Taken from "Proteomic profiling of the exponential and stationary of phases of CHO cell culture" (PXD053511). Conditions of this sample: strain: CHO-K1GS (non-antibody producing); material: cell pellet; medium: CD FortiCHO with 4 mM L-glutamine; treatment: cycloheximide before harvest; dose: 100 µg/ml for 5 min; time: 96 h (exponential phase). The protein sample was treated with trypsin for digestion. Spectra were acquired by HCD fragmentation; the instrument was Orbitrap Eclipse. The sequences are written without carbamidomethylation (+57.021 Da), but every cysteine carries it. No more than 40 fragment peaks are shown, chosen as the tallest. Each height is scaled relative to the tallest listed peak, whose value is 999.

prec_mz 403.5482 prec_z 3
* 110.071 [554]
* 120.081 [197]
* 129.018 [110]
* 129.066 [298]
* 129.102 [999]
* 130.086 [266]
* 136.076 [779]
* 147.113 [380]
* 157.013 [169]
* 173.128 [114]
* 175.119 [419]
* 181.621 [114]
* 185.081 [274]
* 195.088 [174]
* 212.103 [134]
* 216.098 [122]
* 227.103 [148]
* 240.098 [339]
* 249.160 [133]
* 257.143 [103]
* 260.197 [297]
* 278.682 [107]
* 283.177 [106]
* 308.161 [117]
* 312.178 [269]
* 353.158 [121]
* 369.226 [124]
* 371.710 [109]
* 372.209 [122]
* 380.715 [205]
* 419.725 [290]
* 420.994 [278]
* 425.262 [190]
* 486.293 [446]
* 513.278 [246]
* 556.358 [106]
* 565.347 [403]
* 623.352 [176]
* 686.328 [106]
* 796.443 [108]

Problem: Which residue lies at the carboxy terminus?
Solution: K, lysine.

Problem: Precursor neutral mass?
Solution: 1207.623 Da, i.e. (m/z − 1.00728) × 3.

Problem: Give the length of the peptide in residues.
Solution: It has 10 residues.

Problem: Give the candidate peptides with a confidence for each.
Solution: EQLSQHPEIK
Confidence: 99%

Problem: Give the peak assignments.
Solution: 110.07 [immonium H] | 129.10 [y1-H2O] | 130.09 [y1-NH3] | 147.11 [y1] | 240.10 [b2-H2O] | 260.20 [y2] | 312.18 [y5 2+] | 353.16 [int(SQH)] | 372.21 [y3-NH3] | 419.73 [y7 2+] | 486.29 [y4] | 623.35 [y5]

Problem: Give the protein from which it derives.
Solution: NADH dehydrogenase [ubiquinone] 1 alpha subcomplex assembly factor 4 (LOC103163790, A0A9J7H1X5), residues 42 to 51 (other genes whose proteins hold it: 1).

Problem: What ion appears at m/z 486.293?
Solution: m/z 486.293 = y4; the last 4 residues (PEIK), charge 1+.